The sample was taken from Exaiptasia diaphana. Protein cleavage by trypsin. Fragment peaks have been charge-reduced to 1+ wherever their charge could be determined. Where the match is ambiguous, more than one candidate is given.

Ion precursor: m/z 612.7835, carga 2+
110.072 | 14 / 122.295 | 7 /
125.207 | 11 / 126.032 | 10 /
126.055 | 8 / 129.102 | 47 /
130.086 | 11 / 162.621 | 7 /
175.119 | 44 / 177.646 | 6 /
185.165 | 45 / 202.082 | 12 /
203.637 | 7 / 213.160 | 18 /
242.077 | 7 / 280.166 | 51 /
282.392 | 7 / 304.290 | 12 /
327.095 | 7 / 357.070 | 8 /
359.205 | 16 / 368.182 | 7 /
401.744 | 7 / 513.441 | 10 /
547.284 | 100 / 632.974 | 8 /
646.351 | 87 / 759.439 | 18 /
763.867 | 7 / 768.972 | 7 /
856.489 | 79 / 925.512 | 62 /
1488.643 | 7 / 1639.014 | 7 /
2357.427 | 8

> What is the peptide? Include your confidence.
#1 SNS[Phospho]PIVSTPSR (98%)

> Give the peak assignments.
175.119 (y1) | 359.205 (y3) | 547.284 (y5) | 646.351 (y6) | 759.439 (y7) | 856.489 (y8) | 202.082 (b2) | 925.512 (y9-H3PO4) | 185.165 (internal-IV-CO) | 213.160 (internal-IV)

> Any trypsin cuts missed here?
No.

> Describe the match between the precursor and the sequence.
Theoretical m/z = 612.7846, thus error = -1.9 ppm.

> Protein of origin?
HECT domain-containing protein (A0A913XY59), residues 687 to 697.

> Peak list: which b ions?
b2.